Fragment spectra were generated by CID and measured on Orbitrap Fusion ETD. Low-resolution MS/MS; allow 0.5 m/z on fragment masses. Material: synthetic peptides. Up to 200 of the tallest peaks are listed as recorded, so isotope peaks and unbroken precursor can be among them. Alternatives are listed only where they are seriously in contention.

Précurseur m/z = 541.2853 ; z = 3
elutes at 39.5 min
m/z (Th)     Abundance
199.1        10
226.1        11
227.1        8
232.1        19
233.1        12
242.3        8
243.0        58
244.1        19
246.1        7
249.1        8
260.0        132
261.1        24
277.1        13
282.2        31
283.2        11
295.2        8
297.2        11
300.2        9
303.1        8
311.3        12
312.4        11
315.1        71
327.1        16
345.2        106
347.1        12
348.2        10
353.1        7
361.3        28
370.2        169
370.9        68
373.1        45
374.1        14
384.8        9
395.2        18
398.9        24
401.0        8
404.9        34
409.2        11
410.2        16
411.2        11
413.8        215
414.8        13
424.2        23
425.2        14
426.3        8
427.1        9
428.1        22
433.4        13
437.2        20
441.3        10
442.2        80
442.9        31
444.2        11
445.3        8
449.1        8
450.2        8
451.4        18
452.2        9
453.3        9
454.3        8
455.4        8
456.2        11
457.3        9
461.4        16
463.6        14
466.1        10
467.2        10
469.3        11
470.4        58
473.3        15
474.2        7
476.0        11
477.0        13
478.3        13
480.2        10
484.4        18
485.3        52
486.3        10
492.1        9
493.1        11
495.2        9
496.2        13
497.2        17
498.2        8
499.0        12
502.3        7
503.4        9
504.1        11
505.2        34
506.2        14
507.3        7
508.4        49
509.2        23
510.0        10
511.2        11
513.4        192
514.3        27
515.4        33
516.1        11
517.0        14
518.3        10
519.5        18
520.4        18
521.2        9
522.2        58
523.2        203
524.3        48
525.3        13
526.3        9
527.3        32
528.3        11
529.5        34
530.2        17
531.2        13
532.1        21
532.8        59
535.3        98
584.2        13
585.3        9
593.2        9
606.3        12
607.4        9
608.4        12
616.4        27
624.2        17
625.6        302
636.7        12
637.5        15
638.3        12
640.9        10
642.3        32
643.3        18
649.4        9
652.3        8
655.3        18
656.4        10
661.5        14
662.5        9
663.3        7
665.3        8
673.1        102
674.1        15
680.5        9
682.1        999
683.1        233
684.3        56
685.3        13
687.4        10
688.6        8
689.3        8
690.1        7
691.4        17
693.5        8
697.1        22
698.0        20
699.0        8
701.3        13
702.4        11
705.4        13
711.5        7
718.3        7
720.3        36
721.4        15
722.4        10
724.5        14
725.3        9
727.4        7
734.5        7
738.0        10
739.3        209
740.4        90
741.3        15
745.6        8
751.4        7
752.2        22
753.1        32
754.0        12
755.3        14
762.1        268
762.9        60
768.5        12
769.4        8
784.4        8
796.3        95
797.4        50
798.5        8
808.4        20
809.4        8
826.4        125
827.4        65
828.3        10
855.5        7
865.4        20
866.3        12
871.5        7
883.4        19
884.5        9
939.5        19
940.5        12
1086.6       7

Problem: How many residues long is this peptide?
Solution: 14 residues.

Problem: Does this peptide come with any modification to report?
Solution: Yes, the following: carbamidomethylation on C2.

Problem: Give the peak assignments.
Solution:
* 642.3 = y6
* 739.3 = y7 +P
* 370.2 = y7++
* 826.4 = y8 +S
* 413.8 = y8++
* 470.4 = y9++ +I
* 625.6 = y11++ +YF
* 762.1 = y13++ +C[Carbamidomethyl]L
* 373.1 = b3 +VC[Carbamidomethyl]L
* 796.3 = b6 +YFI
* 442.2 = b7++ +S
* 523.2 = y5-H2O
* 865.4 = b7-H2O
* 345.2 = a3
* 260.0 = b2 or y2
* 682.1 = y12++ or b12++
* 374.1 = b3 13C
* 740.4 = y7 13C
* 797.4 = b6 13C
* 827.4 = y8 13C
* 866.3 = b7-H2O 13C

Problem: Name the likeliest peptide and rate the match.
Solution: VC[Carbamidomethyl]LYFISPTGHSLK
Match confidence: 0.99

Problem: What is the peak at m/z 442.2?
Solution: m/z 442.2, ion b7++, the first 7 residues (VCLYFIS), charge 2+.

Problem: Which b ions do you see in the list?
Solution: b3, b6 and b7.